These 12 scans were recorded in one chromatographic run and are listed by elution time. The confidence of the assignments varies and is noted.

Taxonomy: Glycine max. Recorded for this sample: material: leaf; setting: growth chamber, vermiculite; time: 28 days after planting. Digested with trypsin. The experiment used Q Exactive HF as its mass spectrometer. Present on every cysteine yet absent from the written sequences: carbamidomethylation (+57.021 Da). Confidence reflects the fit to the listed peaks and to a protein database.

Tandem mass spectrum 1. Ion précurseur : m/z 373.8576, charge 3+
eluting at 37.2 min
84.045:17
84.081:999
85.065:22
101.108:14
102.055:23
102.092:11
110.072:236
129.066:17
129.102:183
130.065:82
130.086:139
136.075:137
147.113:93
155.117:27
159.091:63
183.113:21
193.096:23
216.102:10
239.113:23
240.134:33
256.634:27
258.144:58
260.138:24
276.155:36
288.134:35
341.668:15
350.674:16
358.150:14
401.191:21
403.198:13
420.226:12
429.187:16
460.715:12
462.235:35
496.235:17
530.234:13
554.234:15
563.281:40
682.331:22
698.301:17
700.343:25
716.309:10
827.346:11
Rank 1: KAGYHTWEK
Chance of being right: 99%
Monoisotopic mass: 1118.5509 Da
Explained intensity: 86%
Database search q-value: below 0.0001
Peak assignments: 84.081 (immonium K-17), 110.072 (immonium H), 129.102 (y1-18), 130.086 (y1-17), 136.075 (immonium Y), 147.113 (y1), 159.091 (immonium W), 258.144 (y2-18), 563.281 (y4), 276.155 (y2), 462.235 (y3), 240.134 (b3-17), 700.343 (y5), 102.055 (immonium E), 682.331 (y5-18), 183.113 (b2-17), 496.235 (y8^2), 84.045 (immonium E-18), 429.187 (int(AGYH)), 350.674 (y5^2), 341.668 (y5-18^2), 554.234 (int(HTWE)), 358.150 (int(GYH)), 101.108 (a1), 403.198 (b4-17), 420.226 (b4), 460.715 (y7^2)

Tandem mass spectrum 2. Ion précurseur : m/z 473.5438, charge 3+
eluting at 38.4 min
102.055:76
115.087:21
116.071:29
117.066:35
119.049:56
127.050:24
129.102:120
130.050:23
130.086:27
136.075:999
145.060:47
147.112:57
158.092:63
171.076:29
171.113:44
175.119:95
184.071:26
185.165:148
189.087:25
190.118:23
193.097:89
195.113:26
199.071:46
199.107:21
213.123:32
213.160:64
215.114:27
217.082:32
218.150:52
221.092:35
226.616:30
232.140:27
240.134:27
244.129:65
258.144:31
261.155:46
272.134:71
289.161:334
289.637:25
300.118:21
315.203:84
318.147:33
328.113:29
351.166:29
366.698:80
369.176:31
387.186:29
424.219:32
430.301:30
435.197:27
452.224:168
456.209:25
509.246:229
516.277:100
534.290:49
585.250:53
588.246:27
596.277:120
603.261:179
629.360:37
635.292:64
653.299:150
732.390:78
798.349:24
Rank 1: KEESEYGSGYGGR
Chance of being right: 99%
Monoisotopic mass: 1417.6110 Da
Explained intensity: 68%
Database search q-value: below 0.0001
Peak assignments: 136.075 (immonium Y), 289.161 (y3), 509.246 (y5), 603.261 (b5), 452.224 (y4), 653.299 (y7), 596.277 (y6), 175.119 (y1), 193.097 (int(YG-28)), 102.055 (immonium E), 272.134 (y3-17), 635.292 (y7-18), 158.092 (y1-17), 585.250 (b5-18), 145.060 (int(GS)), 199.071 (int(ES-18)), 221.092 (int(YG)), 117.066 (int(GS-28)), 318.147 (y7-18^2), 217.082 (int(ES)), 258.144 (b2), 369.176 (b3-18), 226.616 (y4^2), 387.186 (b3), 435.197 (y4-17), 215.114 (y2-17), 232.140 (y2), 240.134 (b2-18), 189.087 (int(ES-28)), 456.209 (b4-18), 289.637 (y6-18^2), 127.050 (int(GS-18)), 798.349 (y8-18)

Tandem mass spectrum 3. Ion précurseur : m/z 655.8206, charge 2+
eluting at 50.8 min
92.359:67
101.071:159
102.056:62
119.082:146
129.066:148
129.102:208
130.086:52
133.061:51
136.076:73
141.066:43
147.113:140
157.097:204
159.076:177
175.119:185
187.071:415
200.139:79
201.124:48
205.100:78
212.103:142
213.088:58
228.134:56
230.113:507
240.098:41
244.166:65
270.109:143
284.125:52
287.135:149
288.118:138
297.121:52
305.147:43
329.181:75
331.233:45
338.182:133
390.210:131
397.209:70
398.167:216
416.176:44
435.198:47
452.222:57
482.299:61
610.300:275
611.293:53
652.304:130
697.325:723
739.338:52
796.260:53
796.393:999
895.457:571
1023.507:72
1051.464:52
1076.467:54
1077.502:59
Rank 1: GETQVVSGTNYR
Chance of being right: 99%
Monoisotopic mass: 1309.6262 Da
Explained intensity: 68%
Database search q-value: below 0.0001
Organism: Glycine max
Peak assignments: 796.393 (y7), 697.325 (y6), 895.457 (y8), 230.113 (int(TQ)), 187.071 (b2), 610.300 (y5), 398.167 (b4-18), 175.119 (y1), 159.076 (a2), 101.071 (immonium Q), 270.109 (b3-18), 212.103 (int(TQ-18)), 288.118 (b3), 338.182 (y2), 200.139 (int(QV-28)), 329.181 (int(TQV)), 136.076 (immonium Y), 102.056 (immonium E), 452.222 (y3), 228.134 (int(QV)), 435.198 (y3-17), 416.176 (b4)

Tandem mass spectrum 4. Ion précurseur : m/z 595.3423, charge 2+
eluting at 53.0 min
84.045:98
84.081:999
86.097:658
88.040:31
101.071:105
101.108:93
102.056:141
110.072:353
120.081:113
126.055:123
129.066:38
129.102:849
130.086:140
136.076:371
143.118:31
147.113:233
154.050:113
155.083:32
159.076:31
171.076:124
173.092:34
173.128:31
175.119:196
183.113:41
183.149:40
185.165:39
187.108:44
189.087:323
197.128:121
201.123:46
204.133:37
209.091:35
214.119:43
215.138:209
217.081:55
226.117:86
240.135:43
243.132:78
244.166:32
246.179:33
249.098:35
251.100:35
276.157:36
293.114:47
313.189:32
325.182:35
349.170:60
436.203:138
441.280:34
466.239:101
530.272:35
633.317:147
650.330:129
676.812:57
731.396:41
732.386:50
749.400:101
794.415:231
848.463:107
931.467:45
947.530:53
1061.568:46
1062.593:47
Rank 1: KNVVVTISSDK
Chance of being right: 99%
Monoisotopic mass: 1188.6714 Da
Explained intensity: 51%
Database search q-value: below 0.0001
Peak assignments: 84.081 (immonium K-17), 129.102 (y1-18), 86.097 (immonium L/I), 147.113 (y1), 633.317 (y6-17), 130.086 (y1-17), 436.203 (y4), 650.330 (y6), 848.463 (y8), 749.400 (y7), 101.108 (a1), 226.117 (b2-17), 349.170 (y3), 947.530 (y9), 732.386 (y7-17), 1061.568 (y10), 731.396 (y7-18), 325.182 (b3-17), 441.280 (b4), 88.040 (immonium D)

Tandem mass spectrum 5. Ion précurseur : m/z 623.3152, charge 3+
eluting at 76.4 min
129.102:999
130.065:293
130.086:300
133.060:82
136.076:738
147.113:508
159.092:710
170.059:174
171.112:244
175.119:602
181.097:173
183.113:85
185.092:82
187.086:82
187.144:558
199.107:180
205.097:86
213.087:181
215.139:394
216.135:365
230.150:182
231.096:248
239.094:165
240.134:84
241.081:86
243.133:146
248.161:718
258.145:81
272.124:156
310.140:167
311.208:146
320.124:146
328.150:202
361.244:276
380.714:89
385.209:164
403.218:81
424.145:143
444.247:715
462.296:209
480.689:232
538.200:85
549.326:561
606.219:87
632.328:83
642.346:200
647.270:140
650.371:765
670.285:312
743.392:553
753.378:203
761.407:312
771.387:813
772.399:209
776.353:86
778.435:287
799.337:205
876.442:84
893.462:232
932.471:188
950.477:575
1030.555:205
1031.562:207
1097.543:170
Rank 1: SKLDPTEFGDQTSTITK
Chance of being right: 99%
Monoisotopic mass: 1866.9211 Da
Explained intensity: 67%
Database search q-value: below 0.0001
Organism: Glycine max
Peak assignments: 129.102 (y1-18), 771.387 (b7), 650.371 (y6), 248.161 (y2), 444.247 (b4), 950.477 (y9), 549.326 (y5), 187.144 (int(TI-28)), 743.392 (a7), 147.113 (y1), 215.139 (int(TI)), 216.135 (b2), 761.407 (y7-17), 130.086 (y1-17), 778.435 (y7), 361.244 (y3), 231.096 (int(TE)), 893.462 (y8), 462.296 (y4), 753.378 (b7-18), 328.150 (int(PTE)), 642.346 (b6), 932.471 (y9-18), 230.150 (y2-18), 213.087 (int(DP)), 199.107 (b2-17), 1097.543 (y10), 310.140 (int(PTE-18)), 320.124 (int(FGD)), 311.208 (b3-18), 647.270 (int(PTEFGD)), 380.714 (y7-18^2), 205.097 (int(FG)), 876.442 (y8-17), 185.092 (int(DP-28)), 403.218 (int(TSTI))

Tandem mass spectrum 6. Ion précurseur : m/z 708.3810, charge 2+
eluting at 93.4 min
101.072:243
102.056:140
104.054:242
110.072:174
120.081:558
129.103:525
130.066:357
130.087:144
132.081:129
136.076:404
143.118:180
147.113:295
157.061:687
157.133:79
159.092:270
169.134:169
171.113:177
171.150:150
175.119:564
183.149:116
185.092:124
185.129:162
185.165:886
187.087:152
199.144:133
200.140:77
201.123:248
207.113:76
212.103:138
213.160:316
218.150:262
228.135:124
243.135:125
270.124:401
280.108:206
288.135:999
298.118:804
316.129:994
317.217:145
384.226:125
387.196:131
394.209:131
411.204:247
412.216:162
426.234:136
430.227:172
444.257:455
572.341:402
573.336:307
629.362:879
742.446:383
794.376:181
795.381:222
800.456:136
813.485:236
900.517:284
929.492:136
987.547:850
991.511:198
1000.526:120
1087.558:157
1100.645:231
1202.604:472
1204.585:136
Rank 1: EWISSALGPSAVAK
Chance of being right: 99%
Monoisotopic mass: 1414.7456 Da
Explained intensity: 48%
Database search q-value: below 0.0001
Peak assignments: 288.135 (a2), 316.129 (b2), 629.362 (y7), 987.547 (y11), 298.118 (b2-18), 129.103 (y1-18), 572.341 (y6), 742.446 (y8), 147.113 (y1), 900.517 (y10), 159.092 (immonium W), 218.150 (y2), 201.123 (y2-17), 411.204 (b3-18), 813.485 (y9), 143.118 (int(LG-28)), 171.113 (int(LG)), 185.129 (int(AL)), 317.217 (y3), 130.087 (y1-17), 102.056 (a1), 426.234 (int(PSAVA)), 185.092 (int(PS)), 157.133 (int(AL-28)), 200.140 (y2-18)

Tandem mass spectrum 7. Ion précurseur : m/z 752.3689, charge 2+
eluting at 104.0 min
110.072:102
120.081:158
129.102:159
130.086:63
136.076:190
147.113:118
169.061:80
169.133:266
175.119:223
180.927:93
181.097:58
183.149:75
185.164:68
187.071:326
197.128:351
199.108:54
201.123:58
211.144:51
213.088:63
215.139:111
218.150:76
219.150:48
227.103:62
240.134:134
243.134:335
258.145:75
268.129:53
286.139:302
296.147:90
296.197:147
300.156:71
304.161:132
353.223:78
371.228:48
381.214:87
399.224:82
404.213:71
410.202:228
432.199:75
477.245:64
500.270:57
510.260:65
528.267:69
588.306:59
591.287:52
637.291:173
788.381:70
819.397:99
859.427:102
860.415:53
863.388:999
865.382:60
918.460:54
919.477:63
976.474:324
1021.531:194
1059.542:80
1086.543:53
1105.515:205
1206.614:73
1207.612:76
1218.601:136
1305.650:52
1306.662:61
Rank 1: EGVLELPEGFEER
Chance of being right: 99%
Monoisotopic mass: 1502.7253 Da
Explained intensity: 53%
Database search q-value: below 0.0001
Peak assignments: 863.388 (y7), 243.134 (int(LE)), 187.071 (b2), 976.474 (y8), 286.139 (b3), 175.119 (y1), 1105.515 (y9), 637.291 (y5), 120.081 (immonium F), 1218.601 (y10), 304.161 (y2), 215.139 (int(LE-28)), 381.214 (b4-18), 399.224 (b4), 169.061 (b2-18), 183.149 (int(LP-28)), 258.145 (a3), 432.199 (y7^2), 528.267 (b5), 510.260 (b5-18), 227.103 (int(PE)), 500.270 (a5), 199.108 (int(PE-28)), 268.129 (b3-18), 211.144 (int(LP)), 371.228 (a4)

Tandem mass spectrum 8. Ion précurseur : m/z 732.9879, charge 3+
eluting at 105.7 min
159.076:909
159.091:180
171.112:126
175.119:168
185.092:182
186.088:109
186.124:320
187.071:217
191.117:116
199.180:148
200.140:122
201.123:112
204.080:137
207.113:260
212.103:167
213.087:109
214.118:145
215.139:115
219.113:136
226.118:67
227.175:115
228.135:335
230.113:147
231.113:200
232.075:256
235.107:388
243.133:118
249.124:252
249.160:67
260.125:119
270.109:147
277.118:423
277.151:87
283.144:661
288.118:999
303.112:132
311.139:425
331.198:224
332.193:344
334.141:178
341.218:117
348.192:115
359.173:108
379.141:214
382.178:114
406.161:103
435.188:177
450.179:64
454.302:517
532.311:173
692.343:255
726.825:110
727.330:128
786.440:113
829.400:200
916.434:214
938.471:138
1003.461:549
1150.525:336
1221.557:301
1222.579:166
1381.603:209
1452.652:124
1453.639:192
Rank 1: TGEFYFACAFSSHCSLGQK
Chance of being right: 99%
Monoisotopic mass: 2195.9405 Da
Explained intensity: 41%
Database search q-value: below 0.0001
Organism: Glycine max
Peak assignments: 288.118 (b3), 159.076 (b2), 1003.461 (y9), 332.193 (y3), 1150.525 (y10), 1221.557 (y11), 692.343 (y6), 916.434 (y8), 1381.603 (y12), 829.400 (y7), 334.141 (int(GEF)), 435.188 (b4), 532.311 (y5), 270.109 (b3-18), 303.112 (int(ACA)), 727.330 (y13^2+i), 1452.652 (y13), 260.125 (a3), 382.178 (int(YFA)), 726.825 (y13^2), 450.179 (int(FACA))

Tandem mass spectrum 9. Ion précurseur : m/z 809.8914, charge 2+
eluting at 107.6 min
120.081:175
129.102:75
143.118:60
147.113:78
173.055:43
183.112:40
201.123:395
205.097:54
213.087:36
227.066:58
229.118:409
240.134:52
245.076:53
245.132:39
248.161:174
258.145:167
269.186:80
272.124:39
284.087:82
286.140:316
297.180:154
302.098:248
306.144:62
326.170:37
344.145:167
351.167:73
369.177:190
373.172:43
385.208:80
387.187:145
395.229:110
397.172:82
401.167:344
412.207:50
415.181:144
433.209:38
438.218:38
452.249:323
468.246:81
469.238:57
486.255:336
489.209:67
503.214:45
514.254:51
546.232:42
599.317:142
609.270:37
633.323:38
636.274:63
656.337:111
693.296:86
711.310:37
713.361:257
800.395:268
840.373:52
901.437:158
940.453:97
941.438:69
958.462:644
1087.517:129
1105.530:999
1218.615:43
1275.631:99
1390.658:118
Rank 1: VEDGIFGTSGGFGFTK
Chance of being right: 99%
Monoisotopic mass: 1617.7675 Da
Explained intensity: 78%
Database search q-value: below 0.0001
Peak assignments: 1105.530 (y11), 958.462 (y10), 229.118 (b2), 201.123 (a2), 401.167 (b4), 486.255 (a5), 452.249 (y4), 286.140 (int(DGI)), 800.395 (y8), 713.361 (y7), 302.098 (int(EDG)), 120.081 (immonium F), 248.161 (y2), 344.145 (b3), 901.437 (y9), 415.181 (int(EDGI)), 599.317 (y5), 1087.517 (y11-18), 1390.658 (y14), 656.337 (y6), 395.229 (y3), 1275.631 (y13), 940.453 (y10-18), 284.087 (int(EDG-18)), 147.113 (y1), 129.102 (y1-18), 941.438 (y10-17), 306.144 (int(FGT)), 227.066 (int(ED-18)), 205.097 (int(FG)), 245.076 (int(ED)), 514.254 (b5), 173.055 (int(DG)), 373.172 (a4), 1218.615 (y12), 433.209 (int(DGIF))

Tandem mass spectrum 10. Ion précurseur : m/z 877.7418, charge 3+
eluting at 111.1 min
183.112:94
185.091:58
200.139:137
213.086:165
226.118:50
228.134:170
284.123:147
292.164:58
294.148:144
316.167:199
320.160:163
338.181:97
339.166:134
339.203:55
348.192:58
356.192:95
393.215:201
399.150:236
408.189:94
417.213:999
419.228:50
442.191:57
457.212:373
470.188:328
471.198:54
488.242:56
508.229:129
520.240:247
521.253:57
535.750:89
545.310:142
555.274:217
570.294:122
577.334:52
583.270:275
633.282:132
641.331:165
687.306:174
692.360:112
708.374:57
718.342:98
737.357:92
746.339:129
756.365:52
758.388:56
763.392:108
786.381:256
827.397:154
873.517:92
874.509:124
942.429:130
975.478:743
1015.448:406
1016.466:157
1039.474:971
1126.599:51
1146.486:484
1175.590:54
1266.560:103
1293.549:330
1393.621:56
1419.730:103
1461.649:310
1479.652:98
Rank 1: YDGITHVGGDMFVSIPDADAIYM[+15.9949]K
Chance of being right: 99%
Monoisotopic mass: 2630.2033 Da
Explained intensity: 61%
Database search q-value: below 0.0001
Organism: Glycine max
Peak assignments: 1039.474 (y9), 975.478 (y9-64), 1146.486 (b11), 1015.448 (b10), 457.212 (y3), 1293.549 (b12), 470.188 (int(PDADA)), 1461.649 (b14-18), 583.270 (int(PDADAI)), 786.381 (b7), 520.240 (y9^2), 399.150 (int(PDAD)), 393.215 (y3-64), 687.306 (b6), 641.331 (y5), 827.397 (y7), 284.123 (int(PDA)), 294.148 (y2), 942.429 (y8), 508.229 (b10^2), 570.294 (y4), 692.360 (y6-64), 1479.652 (b14), 338.181 (int(THV)), 348.192 (int(AIY)), 488.242 (y9-64^2), 1175.590 (y11-64), 577.334 (y5-64), 756.365 (y6)
Probably co-isolated: QVQCISFIAYKPPGF, 2+, precursor 877.95. Ions: 228.134 (b2), 320.160 (y3), 356.192 (b3), 417.213 (y4), 545.310 (y5), 708.374 (y6), 1126.599 (y10)

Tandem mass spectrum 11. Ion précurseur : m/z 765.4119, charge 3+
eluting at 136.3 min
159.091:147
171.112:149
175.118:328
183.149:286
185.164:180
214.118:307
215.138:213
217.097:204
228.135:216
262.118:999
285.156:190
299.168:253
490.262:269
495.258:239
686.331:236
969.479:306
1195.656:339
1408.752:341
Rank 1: FNLNVQAVNVLLDNIHSIDR
Chance of being right: 90%
Monoisotopic mass: 2293.2179 Da
Explained intensity: 66%
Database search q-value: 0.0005
Peak assignments: 262.118 (b2), 1408.752 (y12), 1195.656 (y10), 175.118 (y1), 214.118 (int(NV)), 969.479 (y8), 490.262 (y4), 228.135 (int(NL)), 285.156 (int(AVN)), 171.112 (int(AV))

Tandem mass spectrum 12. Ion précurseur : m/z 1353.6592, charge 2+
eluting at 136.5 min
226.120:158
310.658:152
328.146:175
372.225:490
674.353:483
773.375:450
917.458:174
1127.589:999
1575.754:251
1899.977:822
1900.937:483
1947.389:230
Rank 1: LTGTDVGYPGGLWFDPLGWGTGSPQK
Chance of being right: 60%
Peak assignments: 1127.589 (y11), 1899.977 (y18), 372.225 (y3), 674.353 (y7), 1575.754 (y14), 917.458 (y9), 226.120 (int(PQ))